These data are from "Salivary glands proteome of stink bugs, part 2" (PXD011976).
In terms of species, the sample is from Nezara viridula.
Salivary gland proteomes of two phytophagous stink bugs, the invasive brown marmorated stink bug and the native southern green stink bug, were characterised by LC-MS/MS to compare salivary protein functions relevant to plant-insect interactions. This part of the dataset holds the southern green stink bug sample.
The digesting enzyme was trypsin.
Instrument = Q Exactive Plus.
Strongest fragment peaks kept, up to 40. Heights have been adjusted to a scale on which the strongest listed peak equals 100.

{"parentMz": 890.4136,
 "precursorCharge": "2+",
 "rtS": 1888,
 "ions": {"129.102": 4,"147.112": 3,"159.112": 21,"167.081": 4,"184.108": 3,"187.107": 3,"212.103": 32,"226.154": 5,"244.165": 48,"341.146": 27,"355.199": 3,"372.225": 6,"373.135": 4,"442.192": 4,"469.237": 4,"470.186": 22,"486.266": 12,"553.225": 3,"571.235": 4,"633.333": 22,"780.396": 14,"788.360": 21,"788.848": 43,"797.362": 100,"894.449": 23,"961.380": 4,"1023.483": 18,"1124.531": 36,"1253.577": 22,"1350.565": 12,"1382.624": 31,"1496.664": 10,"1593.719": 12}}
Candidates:
1. SVPNEETENFFNQPK - 99%
Monoisotopic mass: 1778.8111 Da; Explained intensity: 95%; Bonds covered: 13 of 14; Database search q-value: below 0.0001; Protein match: Uncharacterized protein (NEZAVI_LOCUS11039, A0A9P0MP64); Residues whose order the peaks leave open: S1-V2
Marked peaks:
147.112: y1
244.165: y2
372.225: y3
486.266: y4
633.333: y5
780.396: y6
894.449: y7
1023.483: y8
1124.531: y9
1253.577: y10
1382.624: y11
1496.664: y12
1593.719: y13
797.362: y13++
187.107: b2
129.102: y1-H2O
226.154: y2-H2O
355.199: y3-NH3
469.237: y4-NH3
788.360: y13-H2O++
788.848: y13-NH3++
159.112: a2
184.108: PN-CO internal
212.103: PN internal
341.146: PNE internal
373.135: NEE internal
470.186: PNEE internal
571.235: PNEET internal